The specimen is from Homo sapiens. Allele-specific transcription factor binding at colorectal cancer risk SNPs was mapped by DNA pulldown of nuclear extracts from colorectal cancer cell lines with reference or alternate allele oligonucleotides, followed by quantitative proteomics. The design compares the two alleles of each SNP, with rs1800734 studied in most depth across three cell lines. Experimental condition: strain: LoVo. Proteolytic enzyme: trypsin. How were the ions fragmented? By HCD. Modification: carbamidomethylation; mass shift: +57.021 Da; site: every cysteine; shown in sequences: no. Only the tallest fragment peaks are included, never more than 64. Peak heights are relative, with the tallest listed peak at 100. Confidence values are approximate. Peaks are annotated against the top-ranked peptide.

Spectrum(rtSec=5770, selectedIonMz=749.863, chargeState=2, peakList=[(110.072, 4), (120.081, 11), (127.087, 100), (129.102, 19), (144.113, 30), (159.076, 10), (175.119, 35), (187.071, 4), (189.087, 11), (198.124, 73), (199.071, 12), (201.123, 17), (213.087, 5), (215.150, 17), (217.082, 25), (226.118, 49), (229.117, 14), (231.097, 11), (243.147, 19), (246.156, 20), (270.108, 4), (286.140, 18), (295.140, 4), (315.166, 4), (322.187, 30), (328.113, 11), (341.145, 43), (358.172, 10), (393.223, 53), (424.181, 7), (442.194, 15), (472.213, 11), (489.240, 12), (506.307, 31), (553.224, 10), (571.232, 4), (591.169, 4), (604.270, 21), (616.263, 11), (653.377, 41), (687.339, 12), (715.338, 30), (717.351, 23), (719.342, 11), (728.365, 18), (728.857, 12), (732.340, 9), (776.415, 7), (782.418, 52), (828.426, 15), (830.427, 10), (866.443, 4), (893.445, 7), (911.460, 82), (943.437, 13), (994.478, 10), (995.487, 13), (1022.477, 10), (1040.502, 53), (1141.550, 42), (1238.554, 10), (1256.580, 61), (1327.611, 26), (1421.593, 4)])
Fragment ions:
  120.081 immonium F
  144.113 a1
  159.076 int. AD-CO
  175.119 y1
  187.071 int. AD
  189.087 int. DT-CO
  199.071 int. DT-H2O
  213.087 int. TE-H2O
  215.150 a2
  217.082 int. DT
  226.118 b2-NH3
  231.097 int. TE
  243.147 b2
  322.187 y2
  341.145 b3-NH3
  358.172 b3
  393.223 y3
  442.194 b4-NH3
  506.307 y4
  571.232 b5-NH3
  653.377 y5
  782.418 y6
  893.445 y7-H2O
  911.460 y7
  1040.502 y8
  1141.550 y9
  1256.580 y10
  1327.611 y11
Shortlist:
- [+43.0058]-KADTEEEFLAFR - 99%
Mods: carbamylation on the N-terminus; Calculated mass: 1497.7100 Da; Bonds covered: 11 of 11; From protein: Proliferation marker protein Ki-67 (MKI67, P46013); Taxon: Homo sapiens; Observed mass: 1497.711 Da